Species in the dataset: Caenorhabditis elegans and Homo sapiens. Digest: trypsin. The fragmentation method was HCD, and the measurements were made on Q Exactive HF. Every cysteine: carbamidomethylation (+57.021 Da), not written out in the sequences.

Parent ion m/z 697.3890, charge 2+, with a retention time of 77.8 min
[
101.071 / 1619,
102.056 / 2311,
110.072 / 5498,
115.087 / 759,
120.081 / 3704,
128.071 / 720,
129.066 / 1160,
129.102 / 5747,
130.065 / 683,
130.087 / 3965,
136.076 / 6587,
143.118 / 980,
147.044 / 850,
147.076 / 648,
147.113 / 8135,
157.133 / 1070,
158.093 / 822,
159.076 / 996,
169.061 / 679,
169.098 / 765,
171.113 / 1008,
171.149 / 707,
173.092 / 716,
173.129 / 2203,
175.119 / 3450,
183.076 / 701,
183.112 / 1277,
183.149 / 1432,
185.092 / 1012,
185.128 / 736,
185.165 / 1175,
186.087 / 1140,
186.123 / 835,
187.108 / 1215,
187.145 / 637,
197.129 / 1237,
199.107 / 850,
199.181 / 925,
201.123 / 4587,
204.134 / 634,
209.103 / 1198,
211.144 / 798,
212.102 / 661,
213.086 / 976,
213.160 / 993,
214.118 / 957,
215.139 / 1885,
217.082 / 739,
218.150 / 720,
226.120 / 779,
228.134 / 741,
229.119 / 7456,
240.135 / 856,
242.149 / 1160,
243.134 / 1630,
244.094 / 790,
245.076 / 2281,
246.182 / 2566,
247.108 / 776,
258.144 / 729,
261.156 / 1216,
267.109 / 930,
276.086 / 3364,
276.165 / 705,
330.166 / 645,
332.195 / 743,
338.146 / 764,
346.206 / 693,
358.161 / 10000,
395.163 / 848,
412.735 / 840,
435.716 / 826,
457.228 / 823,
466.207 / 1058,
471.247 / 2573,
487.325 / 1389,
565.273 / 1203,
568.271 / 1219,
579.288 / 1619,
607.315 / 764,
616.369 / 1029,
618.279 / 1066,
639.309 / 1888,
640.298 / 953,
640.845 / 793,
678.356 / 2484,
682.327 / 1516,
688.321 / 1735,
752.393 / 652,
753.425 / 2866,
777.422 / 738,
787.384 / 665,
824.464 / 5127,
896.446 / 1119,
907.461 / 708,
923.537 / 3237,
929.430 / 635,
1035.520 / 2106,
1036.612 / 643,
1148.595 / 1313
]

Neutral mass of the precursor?
From (m/z − 1.00728) × 2 we get 1392.763 Da.

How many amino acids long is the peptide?
12 amino acid residues.

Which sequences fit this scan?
{"LDELVAHEQIVK": 0.99}

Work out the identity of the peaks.
147.113 y(1); 246.182 y(2); 487.325 y(4); 616.369 y(5); 753.425 y(6); 824.464 y(7); 412.735 y(7)^2; 923.537 y(8); 1036.612 y(9); 640.845 y(11)^2; 229.119 b(2); 358.161 b(3); 471.247 b(4); 907.461 b(8); 1035.520 b(9); 1148.595 b(10); 129.102 y(1)-H2O; 130.087 y(1)-NH3; 201.123 a(2); 330.166 a(3); 338.146 AHE internal; 457.228 DELV internal; 466.207 AHEQ internal; 101.071 Imm-Q; 102.056 Imm-E; 110.072 Imm-H

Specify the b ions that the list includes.
b2, b3, b4, b8, b9 and b10.

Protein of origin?
Probable replication factor C subunit 5 (F44B9.8, P34429, Caenorhabditis elegans), residues 40 to 51.

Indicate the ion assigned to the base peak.
The ion at m/z 358.161 is b(3), corresponding to the first 3 residues (LDE), charge 1+.

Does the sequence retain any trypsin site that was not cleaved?
No missed sites.